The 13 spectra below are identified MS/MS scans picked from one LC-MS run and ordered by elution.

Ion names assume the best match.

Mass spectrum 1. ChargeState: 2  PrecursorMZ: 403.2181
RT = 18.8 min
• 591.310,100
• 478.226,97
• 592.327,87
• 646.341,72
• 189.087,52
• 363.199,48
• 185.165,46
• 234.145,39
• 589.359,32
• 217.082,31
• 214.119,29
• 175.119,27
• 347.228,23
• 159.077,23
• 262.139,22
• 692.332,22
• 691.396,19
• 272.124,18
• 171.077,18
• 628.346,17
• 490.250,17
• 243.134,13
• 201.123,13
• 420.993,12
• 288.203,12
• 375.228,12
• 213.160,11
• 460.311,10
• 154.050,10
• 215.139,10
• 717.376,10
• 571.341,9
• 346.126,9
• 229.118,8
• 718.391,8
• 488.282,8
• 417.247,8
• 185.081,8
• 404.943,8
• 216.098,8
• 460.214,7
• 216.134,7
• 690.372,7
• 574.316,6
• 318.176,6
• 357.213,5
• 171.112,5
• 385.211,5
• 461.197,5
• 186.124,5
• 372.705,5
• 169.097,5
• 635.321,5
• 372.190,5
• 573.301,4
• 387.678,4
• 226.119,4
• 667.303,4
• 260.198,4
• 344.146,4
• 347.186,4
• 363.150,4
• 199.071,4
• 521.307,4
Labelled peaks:
| m/z | ion |
|---|---|
| 234.145 | y2 +SK |
| 347.228 | y3 +I |
| 460.311 | y4 +I |
| 589.359 | y5 +E |
| 718.391 | y6 +E |
| 217.082 | b2 +SE |
| 346.126 | b3 +E |
| 216.134 | y2-H2O |
| 571.341 | y5-H2O |
| 199.071 | b2-H2O |
| 189.087 | a2 |
Call: SEEIISK - 0.99
Chemical formula: C34H60N8O14
Precursor mass error: -1.6 ppm
Bonds covered: 5 of 6
Organism: Aquifex aeolicus
Order not shown by the fragments: S6-K7
Probably co-isolated: GGVIDTSR/2 at m/z 402.71, with y1 175.119, b3 214.119, y3 363.199, y4 478.226, y5 591.310

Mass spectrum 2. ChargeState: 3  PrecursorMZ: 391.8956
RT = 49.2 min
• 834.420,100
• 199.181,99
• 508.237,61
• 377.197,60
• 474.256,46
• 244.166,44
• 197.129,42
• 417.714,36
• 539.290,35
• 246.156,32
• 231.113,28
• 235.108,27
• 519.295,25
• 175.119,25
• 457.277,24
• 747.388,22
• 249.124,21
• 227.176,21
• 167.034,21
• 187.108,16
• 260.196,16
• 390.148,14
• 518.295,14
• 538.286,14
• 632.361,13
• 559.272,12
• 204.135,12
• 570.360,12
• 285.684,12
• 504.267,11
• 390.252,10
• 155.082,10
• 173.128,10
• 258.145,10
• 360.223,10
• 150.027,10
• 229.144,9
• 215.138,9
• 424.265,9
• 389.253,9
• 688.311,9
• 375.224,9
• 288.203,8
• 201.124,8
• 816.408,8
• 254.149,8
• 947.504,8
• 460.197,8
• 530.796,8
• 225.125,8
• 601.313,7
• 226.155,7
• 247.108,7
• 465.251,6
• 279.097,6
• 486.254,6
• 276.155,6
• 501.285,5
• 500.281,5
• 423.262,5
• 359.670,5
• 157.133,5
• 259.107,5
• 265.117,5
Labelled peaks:
| m/z | ion |
|---|---|
| 276.155 | y2 +EK |
| 375.224 | y3 +V |
| 504.267 | y4 +E |
| 632.361 | y5 +K |
| 747.388 | y6 +D |
| 834.420 | y7 +S |
| 417.714 | y7^2 |
| 947.504 | y8 +I |
| 474.256 | y8^2 |
| 530.796 | y9^2 +I |
| 227.176 | b2 +LI |
| 258.145 | y2-H2O |
| 486.254 | y4-H2O |
| 816.408 | y7-H2O |
| 465.251 | y8-H2O^2 |
| 199.181 | a2 |
Call: LIISDKEVEK - 0.99
Chemical formula: C52H92N12O18
Precursor mass error: -0.2 ppm
Bonds covered: 8 of 9
Organism: Aquifex aeolicus
Order not shown by the fragments: E9-K10

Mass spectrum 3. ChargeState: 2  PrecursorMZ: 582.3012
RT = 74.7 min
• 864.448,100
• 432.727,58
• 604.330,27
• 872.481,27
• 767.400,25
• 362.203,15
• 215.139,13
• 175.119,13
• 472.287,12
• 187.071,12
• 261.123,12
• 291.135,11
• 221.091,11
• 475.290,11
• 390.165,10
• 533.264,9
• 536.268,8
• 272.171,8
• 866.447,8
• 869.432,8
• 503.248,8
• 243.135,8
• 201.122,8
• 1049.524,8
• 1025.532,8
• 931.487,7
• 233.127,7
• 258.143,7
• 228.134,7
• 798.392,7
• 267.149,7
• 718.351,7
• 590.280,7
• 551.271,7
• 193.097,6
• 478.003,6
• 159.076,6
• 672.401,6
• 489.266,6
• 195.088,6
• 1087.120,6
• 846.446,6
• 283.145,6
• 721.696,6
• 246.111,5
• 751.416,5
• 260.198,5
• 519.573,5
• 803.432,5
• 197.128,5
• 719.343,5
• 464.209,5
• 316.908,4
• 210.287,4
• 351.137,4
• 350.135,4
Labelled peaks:
| m/z | ion |
|---|---|
| 362.203 | y3 +SQK |
| 475.290 | y4 +L |
| 604.330 | y5 +E |
| 767.400 | y6 +Y |
| 864.448 | y7 +P |
| 432.727 | y7^2 |
| 489.266 | y8^2 +I |
| 187.071 | b2 +AD |
| 258.143 | y2-NH3 |
| 159.076 | a2 |
| 201.122 | internal-LS |
| 215.139 | internal-EL-CO |
| 233.127 | internal-PY-CO |
| 243.135 | internal-EL |
| 261.123 | internal-PY |
| 390.165 | internal-PYE |
| 503.248 | internal-IPYE |
| 590.280 | internal-PYELS |
Call: ADIPYELSQK - 0.99
Chemical formula: C52H82N12O18
Precursor mass error: +0.7 ppm
Bonds covered: 6 of 9
Organism: Aquifex aeolicus
Order not shown by the fragments: A1-D2, S8-K10

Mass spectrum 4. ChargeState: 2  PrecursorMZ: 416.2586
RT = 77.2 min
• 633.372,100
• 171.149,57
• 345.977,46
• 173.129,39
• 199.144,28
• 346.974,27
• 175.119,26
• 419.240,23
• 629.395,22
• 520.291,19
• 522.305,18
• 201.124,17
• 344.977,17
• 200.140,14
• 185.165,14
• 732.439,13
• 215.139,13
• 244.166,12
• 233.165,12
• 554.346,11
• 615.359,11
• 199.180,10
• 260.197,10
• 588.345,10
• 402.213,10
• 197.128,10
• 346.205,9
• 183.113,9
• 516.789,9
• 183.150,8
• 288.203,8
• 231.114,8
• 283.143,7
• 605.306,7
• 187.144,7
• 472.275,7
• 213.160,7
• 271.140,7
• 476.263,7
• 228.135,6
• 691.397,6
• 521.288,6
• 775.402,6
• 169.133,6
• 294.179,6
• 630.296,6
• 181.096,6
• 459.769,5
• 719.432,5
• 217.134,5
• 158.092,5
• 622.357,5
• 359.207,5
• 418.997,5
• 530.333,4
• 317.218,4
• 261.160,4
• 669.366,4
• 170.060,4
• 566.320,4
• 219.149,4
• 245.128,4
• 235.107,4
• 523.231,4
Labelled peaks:
| m/z | ion |
|---|---|
| 175.119 | y1 +R |
| 419.240 | y3 +PF |
| 520.291 | y4 +T |
| 633.372 | y5 +L |
| 732.439 | y6 +V |
| 199.144 | b2 +VV |
| 158.092 | y1-NH3 |
| 402.213 | y3-NH3 |
| 615.359 | y5-H2O |
| 171.149 | a2 |
Call: VVLTPFR - 0.99
Chemical formula: C40H66N10O9
Precursor mass error: +1.5 ppm
Bonds covered: 5 of 6
Organism: Aquifex aeolicus
Order not shown by the fragments: P5-F6

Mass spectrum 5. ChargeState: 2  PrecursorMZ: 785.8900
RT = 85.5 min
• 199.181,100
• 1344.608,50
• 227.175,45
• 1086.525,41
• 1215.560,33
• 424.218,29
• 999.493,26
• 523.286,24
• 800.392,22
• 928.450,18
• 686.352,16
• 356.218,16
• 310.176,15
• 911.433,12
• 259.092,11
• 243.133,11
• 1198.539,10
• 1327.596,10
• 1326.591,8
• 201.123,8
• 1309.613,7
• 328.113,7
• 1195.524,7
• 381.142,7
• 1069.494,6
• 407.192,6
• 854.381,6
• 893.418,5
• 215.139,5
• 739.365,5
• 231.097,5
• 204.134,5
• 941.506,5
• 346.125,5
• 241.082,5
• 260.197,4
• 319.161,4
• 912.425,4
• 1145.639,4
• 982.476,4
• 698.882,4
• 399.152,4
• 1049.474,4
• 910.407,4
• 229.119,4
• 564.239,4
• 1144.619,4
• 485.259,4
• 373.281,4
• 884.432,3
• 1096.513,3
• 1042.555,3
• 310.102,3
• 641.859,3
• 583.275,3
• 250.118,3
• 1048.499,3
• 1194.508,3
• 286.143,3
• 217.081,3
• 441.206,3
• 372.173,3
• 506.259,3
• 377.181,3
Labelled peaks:
| m/z | ion |
|---|---|
| 310.176 | y2 +YK |
| 424.218 | y3 +N |
| 523.286 | y4 +V |
| 686.352 | y5 +Y |
| 800.392 | y6 +N |
| 928.450 | y7 +Q |
| 999.493 | y8 +A |
| 1086.525 | y9 +S |
| 1215.560 | y10 +E |
| 1344.608 | y11 +E |
| 227.175 | b2 +LI |
| 356.218 | b3 +E |
| 485.259 | b4 +E |
| 1048.499 | b9 |
| 407.192 | y3-NH3 |
| 506.259 | y4-NH3 |
| 911.433 | y7-NH3 |
| 1069.494 | y9-NH3 |
| 1198.539 | y10-NH3 |
| 1326.591 | y11-H2O |
| 1327.596 | y11-NH3 |
| 199.181 | a2 |
| 215.139 | internal-IE-CO |
| 217.081 | internal-ES |
| 231.097 | internal-EE-CO |
| 241.082 | internal-EE-H2O |
| 243.133 | internal-IE |
| 259.092 | internal-EE |
| 328.113 | internal-EES-H2O |
| 346.125 | internal-EES |
| 372.173 | internal-IEE |
| 377.181 | internal-NYV |
Call: LIEESAQNYVNYK - 0.99
Chemical formula: C70H107N17O24
Precursor mass error: -1.3 ppm
Bonds covered: 10 of 12
Organism: Aquifex aeolicus
Order not shown by the fragments: Y12-K13

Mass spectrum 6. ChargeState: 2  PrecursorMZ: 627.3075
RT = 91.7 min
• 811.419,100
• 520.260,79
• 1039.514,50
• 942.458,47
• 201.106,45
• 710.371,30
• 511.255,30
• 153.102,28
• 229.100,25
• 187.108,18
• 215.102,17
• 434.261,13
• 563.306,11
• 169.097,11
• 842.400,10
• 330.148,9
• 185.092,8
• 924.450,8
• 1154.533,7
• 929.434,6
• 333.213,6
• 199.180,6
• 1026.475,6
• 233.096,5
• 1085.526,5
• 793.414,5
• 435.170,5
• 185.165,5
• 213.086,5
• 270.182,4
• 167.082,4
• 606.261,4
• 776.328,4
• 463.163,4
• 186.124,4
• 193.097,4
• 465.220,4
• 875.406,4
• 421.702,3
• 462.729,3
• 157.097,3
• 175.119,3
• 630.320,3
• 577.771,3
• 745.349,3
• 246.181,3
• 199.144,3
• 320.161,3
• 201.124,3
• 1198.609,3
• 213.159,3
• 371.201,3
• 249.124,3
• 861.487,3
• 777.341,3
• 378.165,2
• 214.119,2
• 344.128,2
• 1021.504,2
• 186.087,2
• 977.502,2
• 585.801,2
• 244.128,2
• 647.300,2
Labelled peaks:
| m/z | ion |
|---|---|
| 246.181 | y2 +VK |
| 333.213 | y3 +S |
| 434.261 | y4 +T |
| 563.306 | y5 +E |
| 710.371 | y6 +F |
| 811.419 | y7 +T |
| 942.458 | y8 +M |
| 1039.514 | y9 +P |
| 520.260 | y9^2 |
| 1154.533 | y10 +D |
| 577.771 | y10^2 |
| 215.102 | b2 +VD |
| 793.414 | y7-H2O |
| 924.450 | y8-H2O |
| 462.729 | y8-H2O^2 |
| 1021.504 | y9-H2O |
| 511.255 | y9-H2O^2 |
| 187.108 | a2 |
| 185.092 | internal-DP-CO |
| 201.106 | internal-PM-CO |
| 213.086 | internal-DP |
| 229.100 | internal-PM |
| 233.096 | internal-MT |
| 249.124 | internal-TF |
| 330.148 | internal-PMT |
| 344.128 | internal-DPM |
| 378.165 | internal-TFE |
| 606.261 | internal-PMTFE |
Call: VDPMTFETSVK - 0.99
Chemical formula: C55H88N12O19S
Precursor mass error: -0.4 ppm
Bonds covered: 9 of 10
Organism: Aquifex aeolicus
Order not shown by the fragments: V10-K11

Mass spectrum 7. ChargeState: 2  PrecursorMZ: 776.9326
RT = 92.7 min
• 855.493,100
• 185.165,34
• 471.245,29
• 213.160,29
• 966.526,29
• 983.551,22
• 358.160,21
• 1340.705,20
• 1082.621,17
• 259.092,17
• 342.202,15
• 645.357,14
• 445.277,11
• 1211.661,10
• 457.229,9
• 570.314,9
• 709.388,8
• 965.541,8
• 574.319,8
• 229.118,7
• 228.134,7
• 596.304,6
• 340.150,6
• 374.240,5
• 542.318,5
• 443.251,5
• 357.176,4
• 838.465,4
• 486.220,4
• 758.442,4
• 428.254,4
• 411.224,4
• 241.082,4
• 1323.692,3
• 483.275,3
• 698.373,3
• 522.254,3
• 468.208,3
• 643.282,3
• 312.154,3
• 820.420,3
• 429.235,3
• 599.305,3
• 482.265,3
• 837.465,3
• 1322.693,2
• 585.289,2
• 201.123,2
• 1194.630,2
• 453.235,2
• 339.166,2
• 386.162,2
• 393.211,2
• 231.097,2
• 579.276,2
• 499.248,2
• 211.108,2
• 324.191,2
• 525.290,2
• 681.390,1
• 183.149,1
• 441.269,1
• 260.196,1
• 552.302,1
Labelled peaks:
| m/z | ion |
|---|---|
| 260.196 | y2 +IK |
| 374.240 | y3 +N |
| 445.277 | y4 +A |
| 574.319 | y5 +E |
| 645.357 | y6 +A |
| 758.442 | y7 +I |
| 855.493 | y8 +P |
| 428.254 | y8^2 |
| 983.551 | y9 +Q |
| 1082.621 | y10 +V |
| 1211.661 | y11 +E |
| 1340.705 | y12 +E |
| 213.160 | b2 +IV |
| 342.202 | b3 +E |
| 471.245 | b4 +E |
| 570.314 | b5 +V |
| 698.373 | b6 +Q |
| 838.465 | y8-NH3 |
| 965.541 | y9-H2O |
| 966.526 | y9-NH3 |
| 483.275 | y9-H2O^2 |
| 1194.630 | y11-NH3 |
| 1322.693 | y12-H2O |
| 324.191 | b3-H2O |
| 453.235 | b4-H2O |
| 552.302 | b5-H2O |
| 185.165 | a2 |
| 443.251 | a4 |
| 542.318 | a5 |
| 201.123 | internal-VE-CO |
| 211.108 | internal-VE-H2O |
| 228.134 | internal-VQ |
| 229.118 | internal-VE |
| 231.097 | internal-EE-CO |
| 241.082 | internal-EE-H2O |
| 259.092 | internal-EE |
| 339.166 | internal-EVQ-H2O |
| 340.150 | internal-VEE-H2O |
| 357.176 | internal-EVQ |
| 358.160 | internal-VEE |
| 411.224 | internal-PIAE |
| 457.229 | internal-VEEV |
| 486.220 | internal-EEVQ |
| 596.304 | internal-PIAEAN |
| 1323.692 | y12-H2O iso1 |
Call: IVEEVQPIAEANIK - 0.99
Chemical formula: C69H117N17O23
Precursor mass error: -0.1 ppm
Bonds covered: 11 of 13
Organism: Aquifex aeolicus
Order not shown by the fragments: I1-V2, I13-K14

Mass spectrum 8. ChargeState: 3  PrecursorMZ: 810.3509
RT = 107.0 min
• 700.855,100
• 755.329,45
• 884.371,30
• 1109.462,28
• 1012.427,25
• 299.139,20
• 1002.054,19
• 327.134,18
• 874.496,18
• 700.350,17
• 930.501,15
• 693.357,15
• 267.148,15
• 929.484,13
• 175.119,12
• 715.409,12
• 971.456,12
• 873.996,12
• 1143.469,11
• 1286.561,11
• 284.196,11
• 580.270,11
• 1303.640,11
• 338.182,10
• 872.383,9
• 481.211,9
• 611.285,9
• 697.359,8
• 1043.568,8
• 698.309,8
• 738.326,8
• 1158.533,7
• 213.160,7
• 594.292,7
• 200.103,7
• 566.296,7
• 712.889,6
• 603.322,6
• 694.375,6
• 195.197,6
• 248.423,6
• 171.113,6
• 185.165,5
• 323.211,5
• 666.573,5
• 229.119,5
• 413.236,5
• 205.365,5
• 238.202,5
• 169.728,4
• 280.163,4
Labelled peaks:
| m/z | ion |
|---|---|
| 175.119 | y1 +R |
| 338.182 | y2 +Y |
| 611.285 | y5 +GSE |
| 698.309 | y6 +S |
| 755.329 | y7 +G |
| 884.371 | y8 +E |
| 1012.427 | y10 +GA |
| 1143.469 | y11 +M |
| 872.383 | b7 |
| 971.456 | b8 +V |
| 1286.561 | b11 +GEE |
| 267.148 | a2 |
Call: FFPDHEVVGEEMGAEGSGSEYR - 0.90
Chemical formula: C105H149N27O38S
Precursor mass error: +1.3 ppm
Bonds covered: 10 of 21
Organism: Aquifex aeolicus
Order not shown by the fragments: F1-V7, G9-E11, G13-A14, G18-E20

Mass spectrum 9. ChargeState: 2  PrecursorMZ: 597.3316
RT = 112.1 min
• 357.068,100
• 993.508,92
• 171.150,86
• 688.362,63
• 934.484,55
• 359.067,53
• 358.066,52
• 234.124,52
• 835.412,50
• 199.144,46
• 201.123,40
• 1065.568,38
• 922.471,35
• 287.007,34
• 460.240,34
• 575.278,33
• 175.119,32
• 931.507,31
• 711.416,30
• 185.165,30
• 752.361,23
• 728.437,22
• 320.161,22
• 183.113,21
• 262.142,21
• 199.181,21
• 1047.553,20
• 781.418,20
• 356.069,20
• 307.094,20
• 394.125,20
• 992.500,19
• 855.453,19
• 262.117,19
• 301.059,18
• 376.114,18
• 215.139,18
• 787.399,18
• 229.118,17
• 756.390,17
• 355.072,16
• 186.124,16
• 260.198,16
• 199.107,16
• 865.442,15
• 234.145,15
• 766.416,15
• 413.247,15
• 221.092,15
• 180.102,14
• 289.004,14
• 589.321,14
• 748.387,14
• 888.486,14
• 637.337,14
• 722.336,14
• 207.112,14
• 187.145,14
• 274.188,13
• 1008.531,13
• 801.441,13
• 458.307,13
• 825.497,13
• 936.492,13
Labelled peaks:
| m/z | ion |
|---|---|
| 260.198 | y2 +IK |
| 766.416 | y6 |
| 1008.531 | y8 +EI |
| 1065.568 | y9 +G |
| 186.124 | b2 +KG |
| 787.399 | b7 |
| 934.484 | b8 +F |
| 1047.553 | b9 +I |
Call: KGEILMDFIK - 0.90
Chemical formula: C55H92N12O15S
Precursor mass error: -3.3 ppm
Bonds covered: 6 of 9
Organism: Aquifex aeolicus
Order not shown by the fragments: E3-I4, L5-D7

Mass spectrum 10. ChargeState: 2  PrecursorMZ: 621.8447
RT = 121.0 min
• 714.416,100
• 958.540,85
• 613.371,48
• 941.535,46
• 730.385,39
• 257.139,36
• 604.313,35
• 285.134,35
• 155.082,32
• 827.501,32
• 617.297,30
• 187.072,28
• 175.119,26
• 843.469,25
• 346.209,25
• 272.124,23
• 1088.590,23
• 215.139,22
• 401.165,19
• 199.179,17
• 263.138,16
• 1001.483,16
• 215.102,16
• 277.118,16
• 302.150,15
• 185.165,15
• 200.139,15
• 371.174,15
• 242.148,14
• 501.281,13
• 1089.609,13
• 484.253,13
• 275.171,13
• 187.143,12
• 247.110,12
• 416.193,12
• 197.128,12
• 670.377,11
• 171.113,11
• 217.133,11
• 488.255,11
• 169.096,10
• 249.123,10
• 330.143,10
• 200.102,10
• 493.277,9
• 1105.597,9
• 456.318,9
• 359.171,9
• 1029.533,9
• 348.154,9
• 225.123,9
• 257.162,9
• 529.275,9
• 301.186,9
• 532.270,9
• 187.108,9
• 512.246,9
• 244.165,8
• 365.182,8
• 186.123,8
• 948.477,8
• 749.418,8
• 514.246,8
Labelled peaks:
| m/z | ion |
|---|---|
| 175.119 | y1 +R |
| 613.371 | y5 |
| 714.416 | y6 +T |
| 827.501 | y7 +I |
| 941.535 | y8 +N |
| 155.082 | b2 +GP |
| 302.150 | b3 +F |
| 416.193 | b4 +N |
| 529.275 | b5 +I |
| 257.162 | y2-NH3 |
| 512.246 | b5-NH3 |
| 501.281 | a5 |
| 359.171 | internal-PFN |
Call: GPFNITPELVR - 0.99
Chemical formula: C57H91N15O16
Precursor mass error: -1.6 ppm
Bonds covered: 6 of 10
Organism: Aquifex aeolicus
Order not shown by the fragments: G1-P2, P7-V10

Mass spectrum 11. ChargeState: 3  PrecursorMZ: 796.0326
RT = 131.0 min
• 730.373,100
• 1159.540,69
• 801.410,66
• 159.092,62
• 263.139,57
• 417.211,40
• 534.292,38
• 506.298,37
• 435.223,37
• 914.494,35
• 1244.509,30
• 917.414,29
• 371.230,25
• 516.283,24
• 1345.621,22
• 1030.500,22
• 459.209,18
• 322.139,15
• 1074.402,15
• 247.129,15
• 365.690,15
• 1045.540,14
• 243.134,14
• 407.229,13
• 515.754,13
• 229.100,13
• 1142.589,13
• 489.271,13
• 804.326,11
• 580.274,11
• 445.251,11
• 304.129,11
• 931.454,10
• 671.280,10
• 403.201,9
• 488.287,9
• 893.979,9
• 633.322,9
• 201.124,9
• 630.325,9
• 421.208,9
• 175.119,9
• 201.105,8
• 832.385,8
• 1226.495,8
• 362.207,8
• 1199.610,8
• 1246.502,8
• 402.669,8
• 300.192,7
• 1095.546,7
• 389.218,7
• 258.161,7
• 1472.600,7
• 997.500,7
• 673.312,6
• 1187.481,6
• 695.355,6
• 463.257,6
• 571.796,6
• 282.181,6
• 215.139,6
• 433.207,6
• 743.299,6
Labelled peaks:
| m/z | ion |
|---|---|
| 175.119 | y1 +R |
| 633.322 | y5 |
| 730.373 | y6 +P |
| 365.690 | y6^2 |
| 801.410 | y7 +A |
| 914.494 | y8 +I |
| 1045.540 | y9 +M |
| 1142.589 | y10 +P |
| 571.796 | y10^2 |
| 1199.610 | y11 +G |
| 743.299 | b7 |
| 1074.402 | b10 +DTD |
| 1187.481 | b11 +L |
| 1244.509 | b12 +G |
| 1472.600 | b14 +PM |
| 1226.495 | b12-H2O |
| 282.181 | internal-IAP |
| 459.209 | internal-SELE |
Call: VGDPMNEDTDLGPMIAPSELER - 0.90
Chemical formula: C99H160N26O38S2
Precursor mass error: -2.9 ppm
Bonds covered: 10 of 21
Organism: Aquifex aeolicus
Order not shown by the fragments: V1-E7, D8-D10, S18-E21

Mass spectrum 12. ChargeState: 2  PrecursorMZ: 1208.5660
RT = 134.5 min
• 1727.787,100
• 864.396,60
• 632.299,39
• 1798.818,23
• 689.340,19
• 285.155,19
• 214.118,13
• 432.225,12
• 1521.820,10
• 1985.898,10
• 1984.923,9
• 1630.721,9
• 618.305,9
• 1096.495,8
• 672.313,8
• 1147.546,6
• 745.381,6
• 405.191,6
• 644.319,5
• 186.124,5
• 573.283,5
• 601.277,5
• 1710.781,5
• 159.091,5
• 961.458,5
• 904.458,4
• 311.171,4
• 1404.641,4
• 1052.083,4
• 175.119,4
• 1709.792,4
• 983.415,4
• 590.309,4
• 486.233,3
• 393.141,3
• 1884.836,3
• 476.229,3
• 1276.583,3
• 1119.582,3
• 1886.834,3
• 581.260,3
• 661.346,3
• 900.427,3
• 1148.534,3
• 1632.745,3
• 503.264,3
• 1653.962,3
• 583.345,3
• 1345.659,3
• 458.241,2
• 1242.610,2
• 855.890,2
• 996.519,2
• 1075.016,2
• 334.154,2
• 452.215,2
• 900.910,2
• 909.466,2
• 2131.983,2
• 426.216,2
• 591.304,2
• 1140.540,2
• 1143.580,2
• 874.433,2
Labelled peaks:
| m/z | ion |
|---|---|
| 175.119 | y1 +R |
| 632.299 | y6 |
| 745.381 | y7 +I |
| 874.433 | y8 +E |
| 961.458 | y9 +S |
| 1147.546 | y10 +W |
| 1276.583 | y11 +E |
| 1404.641 | y12 +Q |
| 1630.721 | y14 +PE |
| 1727.787 | y15 +P |
| 864.396 | y15^2 |
| 1798.818 | y16 +A |
| 1984.923 | y17 +W |
| 2131.983 | y18 +F |
| 214.118 | b2 +NV |
| 285.155 | b3 +A |
| 432.225 | b4 +F |
| 618.305 | b5 +W |
| 689.340 | b6 +A |
| 1140.540 | b10 |
| 1709.792 | y15-H2O |
| 1710.781 | y15-NH3 |
| 855.890 | y15-NH3^2 |
| 601.277 | b5-NH3 |
| 672.313 | b6-NH3 |
| 186.124 | a2 |
| 590.309 | a5 |
| 661.346 | a6 |
| 334.154 | internal-FW |
| 405.191 | internal-AFW |
| 452.215 | internal-PPEQ |
| 476.229 | internal-AFWA |
| 581.260 | internal-PPEQE |
| 159.091 | immonium W |
Call: NVAFWAPPEQEWSEIPSSGER - 0.99
Chemical formula: C109H154N28O35
Precursor mass error: +1.8 ppm
Bonds covered: 14 of 20
Organism: Aquifex aeolicus
Order not shown by the fragments: N1-V2, P8-E9, P16-E20

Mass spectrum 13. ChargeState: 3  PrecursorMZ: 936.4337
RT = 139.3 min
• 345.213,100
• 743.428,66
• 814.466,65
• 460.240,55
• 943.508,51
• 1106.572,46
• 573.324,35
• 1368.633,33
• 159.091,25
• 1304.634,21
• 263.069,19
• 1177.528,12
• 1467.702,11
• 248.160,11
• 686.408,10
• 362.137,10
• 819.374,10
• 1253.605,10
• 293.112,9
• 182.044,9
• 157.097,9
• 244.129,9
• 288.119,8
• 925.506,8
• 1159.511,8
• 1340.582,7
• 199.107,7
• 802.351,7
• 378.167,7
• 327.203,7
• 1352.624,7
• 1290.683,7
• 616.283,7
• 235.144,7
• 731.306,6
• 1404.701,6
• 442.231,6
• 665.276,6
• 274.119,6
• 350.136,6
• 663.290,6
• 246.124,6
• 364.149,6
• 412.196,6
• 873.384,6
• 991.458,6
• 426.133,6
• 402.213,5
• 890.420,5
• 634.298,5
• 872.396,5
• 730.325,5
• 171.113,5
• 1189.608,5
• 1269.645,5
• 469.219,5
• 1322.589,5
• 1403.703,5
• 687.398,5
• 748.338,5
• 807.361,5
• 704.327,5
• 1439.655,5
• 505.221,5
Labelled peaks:
| m/z | ion |
|---|---|
| 248.160 | y2 +TK |
| 345.213 | y3 +P |
| 460.240 | y4 +D |
| 573.324 | y5 +I |
| 686.408 | y6 +I |
| 743.428 | y7 +G |
| 814.466 | y8 +A |
| 943.508 | y9 +E |
| 1106.572 | y10 +Y |
| 1253.605 | y11 +M(ox) |
| 1368.633 | y12 +D |
| 1467.702 | y13 +V |
| 157.097 | b2 +GV |
| 244.129 | b3 +S |
| 634.298 | b6 +WGF |
| 748.338 | b7 +N |
| 819.374 | b8 +A |
| 890.420 | b9 +A |
| 991.458 | b10 +T |
| 1177.528 | b12 +GE |
| 1340.582 | b13 +Y |
| 1439.655 | b14 +V |
| 327.203 | y3-H2O |
| 442.231 | y4-H2O |
| 925.506 | y9-H2O |
| 1189.608 | y11-CH4SO |
| 1304.634 | y12-CH4SO |
| 1403.703 | y13-CH4SO |
| 412.196 | b4-H2O |
| 469.219 | b5-H2O |
| 616.283 | b6-H2O |
| 730.325 | b7-H2O |
| 802.351 | b8-NH3 |
| 872.396 | b9-H2O |
| 873.384 | b9-NH3 |
| 1159.511 | b12-H2O |
| 1322.589 | b13-H2O |
| 171.113 | internal-GI |
| 199.107 | internal-PT |
| 246.124 | internal-SW-CO |
| 263.069 | internal-DM(ox) |
| 274.119 | internal-SW |
| 288.119 | internal-TGE |
| 293.112 | internal-EY |
| 350.136 | internal-GEY |
| 362.137 | internal-VDM(ox) |
| 364.149 | internal-YEA |
| 378.167 | internal-YVD |
| 426.133 | internal-DM(ox)Y |
| 505.221 | internal-WGFN |
| 159.091 | immonium W |
| 1404.701 | y13-CH4SO iso1 |
Call: GVSWGFNAATGEYVDM(ox)YEAGIIDPTK - 0.99
Chemical formula: C126H183N29O42S
Precursor mass error: -0.1 ppm
Bonds covered: 20 of 25
Organism: Aquifex aeolicus
Order not shown by the fragments: G1-V2, W4-F6, G11-E12, T25-K26

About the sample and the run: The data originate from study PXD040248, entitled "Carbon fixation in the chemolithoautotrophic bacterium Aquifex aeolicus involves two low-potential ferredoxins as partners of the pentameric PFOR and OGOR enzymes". The sample analysed here came from Aquifex aeolicus. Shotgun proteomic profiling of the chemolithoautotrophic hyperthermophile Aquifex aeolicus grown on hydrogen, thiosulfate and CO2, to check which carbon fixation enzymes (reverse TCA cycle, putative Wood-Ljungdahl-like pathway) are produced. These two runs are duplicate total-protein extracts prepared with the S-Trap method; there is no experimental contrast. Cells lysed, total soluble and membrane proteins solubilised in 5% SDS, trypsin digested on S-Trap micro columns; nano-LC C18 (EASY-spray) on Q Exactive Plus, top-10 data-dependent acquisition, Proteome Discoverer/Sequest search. Proteins were proteolysed with trypsin. How were the ions fragmented? By HCD.